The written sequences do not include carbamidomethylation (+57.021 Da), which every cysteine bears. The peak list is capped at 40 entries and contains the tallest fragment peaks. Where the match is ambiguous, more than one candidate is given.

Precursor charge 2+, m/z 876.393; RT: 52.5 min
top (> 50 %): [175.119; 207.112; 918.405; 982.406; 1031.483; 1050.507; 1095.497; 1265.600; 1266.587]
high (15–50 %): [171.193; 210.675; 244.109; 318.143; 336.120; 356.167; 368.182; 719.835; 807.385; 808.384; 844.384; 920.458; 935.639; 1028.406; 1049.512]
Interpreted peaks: 175.119 (y1); 244.109 (b2); 918.405 (y8-CH4SO); 982.406 (y8); 1095.497 (y9); 1265.600 (y11)
Proposed peptides:
1. GWDQGLLGM[Oxidation]CEGEKR (prob. 90%)
PTMs: oxidation on M9
Elemental formula: C72H114N22O25S2
Share of listed intensity explained: 36%
Backbone bonds with an ion: 5 of 14
Source protein: Peptidyl-prolyl cis-trans isomerase FKBP2 (FKBP2, P26885)
Protein positions: 88-102
Measured neutral mass: 1750.771 Da

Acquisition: Sample origin: Homo sapiens. The sample: material: retinal pigment epithelium, organelle-enriched fraction; clinical group: no AMD (Minnesota Grading System stage 1). Protease used: trypsin. Which instrument? Orbitrap Fusion Lumos.